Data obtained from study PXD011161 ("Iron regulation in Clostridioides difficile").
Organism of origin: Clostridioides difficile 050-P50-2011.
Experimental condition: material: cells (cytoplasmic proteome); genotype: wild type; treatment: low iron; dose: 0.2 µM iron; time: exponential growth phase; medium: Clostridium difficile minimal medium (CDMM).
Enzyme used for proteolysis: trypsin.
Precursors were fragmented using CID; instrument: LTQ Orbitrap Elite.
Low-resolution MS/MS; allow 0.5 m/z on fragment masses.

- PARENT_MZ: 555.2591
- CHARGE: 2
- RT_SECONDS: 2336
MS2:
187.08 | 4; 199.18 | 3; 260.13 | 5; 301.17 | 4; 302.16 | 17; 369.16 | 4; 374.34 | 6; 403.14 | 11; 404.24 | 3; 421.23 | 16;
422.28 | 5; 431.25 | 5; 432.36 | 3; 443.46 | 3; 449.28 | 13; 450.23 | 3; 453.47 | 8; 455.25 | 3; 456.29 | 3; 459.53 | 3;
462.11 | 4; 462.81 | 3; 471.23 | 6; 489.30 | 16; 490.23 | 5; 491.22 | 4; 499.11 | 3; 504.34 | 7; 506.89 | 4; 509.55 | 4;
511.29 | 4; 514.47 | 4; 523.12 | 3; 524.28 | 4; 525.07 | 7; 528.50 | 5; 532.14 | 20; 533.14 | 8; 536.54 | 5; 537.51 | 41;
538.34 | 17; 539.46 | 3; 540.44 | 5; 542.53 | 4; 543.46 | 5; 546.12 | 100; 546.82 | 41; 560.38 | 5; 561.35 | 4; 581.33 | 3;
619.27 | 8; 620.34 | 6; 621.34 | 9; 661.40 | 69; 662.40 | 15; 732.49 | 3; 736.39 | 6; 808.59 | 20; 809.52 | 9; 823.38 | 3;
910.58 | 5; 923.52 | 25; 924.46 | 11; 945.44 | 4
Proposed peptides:
- ADDFTADNLK (0.99)
Modified residues: none | Elemental formula: C47H72N12O19 | Monoisotopic mass: 1108.5037 Da | Precursor mass error: -0.0 ppm | Matched intensity: 56% | Bond coverage: 6 of 9 | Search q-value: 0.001 | Measured neutral mass: 1108.504 Da
Peak annotations: 187.08: b2; 302.16: b3; 374.34: y3; 421.23: a4; 431.25: b4-H2O; 449.28: b4; 450.23: b4+i; 453.47: y8-H2O^2; 489.30: y4; 490.23: y4+i; 546.12: prec-H2O^2; 560.38: y5; 621.34: b6; 661.40: y6; 662.40: y6+i; 736.39: b7; 808.59: y7; 809.52: y7+i; 923.52: y8; 924.46: y8+i; 945.44: b9-H2O